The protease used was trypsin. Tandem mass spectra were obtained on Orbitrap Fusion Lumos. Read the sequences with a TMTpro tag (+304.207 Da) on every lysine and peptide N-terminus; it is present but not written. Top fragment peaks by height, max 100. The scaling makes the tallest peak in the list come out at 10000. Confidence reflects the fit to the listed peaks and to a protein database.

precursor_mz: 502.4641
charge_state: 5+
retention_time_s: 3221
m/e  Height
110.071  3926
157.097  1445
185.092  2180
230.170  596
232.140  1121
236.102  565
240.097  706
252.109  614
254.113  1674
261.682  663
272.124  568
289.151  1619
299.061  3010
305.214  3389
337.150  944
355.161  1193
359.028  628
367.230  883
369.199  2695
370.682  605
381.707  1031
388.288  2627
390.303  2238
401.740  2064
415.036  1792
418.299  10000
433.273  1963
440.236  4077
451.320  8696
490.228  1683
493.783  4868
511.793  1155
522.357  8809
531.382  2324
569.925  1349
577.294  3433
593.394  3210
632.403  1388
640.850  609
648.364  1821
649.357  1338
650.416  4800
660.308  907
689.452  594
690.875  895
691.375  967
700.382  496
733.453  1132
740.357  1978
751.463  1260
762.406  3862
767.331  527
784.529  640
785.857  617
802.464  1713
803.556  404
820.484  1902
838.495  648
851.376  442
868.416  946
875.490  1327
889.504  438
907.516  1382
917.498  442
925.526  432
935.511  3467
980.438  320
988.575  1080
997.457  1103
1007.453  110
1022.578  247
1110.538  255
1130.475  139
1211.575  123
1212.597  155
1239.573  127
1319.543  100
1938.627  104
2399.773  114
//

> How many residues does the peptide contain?
Number of residues: 19.

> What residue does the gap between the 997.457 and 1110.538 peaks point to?
Gap of 113.081 observed, consistent with residue mass 113.084 for leucine or isoleucine (L/I).

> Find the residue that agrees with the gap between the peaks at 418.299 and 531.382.
Gap 113.083: leucine or isoleucine (L/I), residue mass 113.084.

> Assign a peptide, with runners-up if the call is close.
LLTGIHNEDTIEQYHAHGR
Confidence in the match: near certain, 99%

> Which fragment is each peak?
  418.30 b1
  440.24 y4
  110.07 immonium H
  577.29 y5
  305.21 cleaved tag
  369.20 y3
  531.38 b2
  390.30 a1
  740.36 y6
  490.23 y8-H2O^2
  289.15 y5^2
  649.36 b9^2
  232.14 y2
  997.46 y8
  691.38 b10-H2O^2+i
  868.42 y7
  690.88 b10-H2O^2
  784.53 b5-H2O
  370.68 y6^2
  689.45 b4
  980.44 y8-NH3
  1110.54 y9
Probably co-isolated: GASQNIIPSSTGAAK [z=4] - b2 433.27, y1 451.32, y2 522.36, y3 593.39, b4 648.36, y4 650.42, y5 751.46, b5 762.41, y6 838.50, b6 875.49, y7 925.53, b7 988.58, y8 1022.58